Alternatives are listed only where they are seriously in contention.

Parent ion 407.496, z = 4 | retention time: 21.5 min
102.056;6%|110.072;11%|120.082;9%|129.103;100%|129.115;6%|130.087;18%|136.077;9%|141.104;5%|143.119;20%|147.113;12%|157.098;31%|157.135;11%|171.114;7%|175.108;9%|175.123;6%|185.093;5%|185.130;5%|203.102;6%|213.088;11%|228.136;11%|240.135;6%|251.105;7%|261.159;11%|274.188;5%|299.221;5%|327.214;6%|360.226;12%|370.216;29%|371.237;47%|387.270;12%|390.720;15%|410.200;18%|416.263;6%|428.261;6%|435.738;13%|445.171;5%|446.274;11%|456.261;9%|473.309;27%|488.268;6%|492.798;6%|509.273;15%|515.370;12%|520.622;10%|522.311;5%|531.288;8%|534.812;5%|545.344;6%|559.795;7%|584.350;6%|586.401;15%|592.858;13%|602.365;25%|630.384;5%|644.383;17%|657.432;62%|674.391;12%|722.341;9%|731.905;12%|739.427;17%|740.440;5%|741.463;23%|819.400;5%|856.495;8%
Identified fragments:
- y1 +K, 147.113
- y6, 630.384
- y10(2+), 522.311
- b3 +RGI, 327.214
- b4 +E, 456.261
- b5 +K, 584.350
- b10(2+), 534.812
- y1-H2O, 129.103
- y1-NH3, 130.087
- a1, 129.115
- a3, 299.221
- a4, 428.261
- Imm-E, 102.056
Assignment: RGIEKAVDKAVEAIK
Match probability: 90%
Mods: none
Elemental formula: C71H127N21O22
Calculated monoisotopic mass: 1625.9465 Da
Explained intensity: 22%
Bonds covered: 6 of 14
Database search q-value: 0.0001
Source protein: Chaperonin GroEL (groEL, A0A1M6E6S5)
Observed mass: 1625.955 Da
Probably mixed in: APDYSIKDPEKLVR, charge 4, m/z 408.48; its peaks: y2 274.188, y3 387.270, y4 515.370, y6 741.463, y7 856.495

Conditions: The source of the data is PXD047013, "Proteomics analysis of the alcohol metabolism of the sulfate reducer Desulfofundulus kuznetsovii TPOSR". Sample from Desulfofundulus sp. TPOSR. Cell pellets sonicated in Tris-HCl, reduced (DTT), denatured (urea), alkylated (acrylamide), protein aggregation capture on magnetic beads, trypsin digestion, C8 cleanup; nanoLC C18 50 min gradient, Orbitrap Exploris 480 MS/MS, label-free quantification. Conditions of this sample: strain: TPOSR (DSM 110707); genome: GCF_011393055.1; material: cells; treatment: lactate (20 mM) as electron donor; time: mid-exponential phase. Proteolytic enzyme: trypsin. MS2 spectra: HCD, acquired on Orbitrap Exploris 480.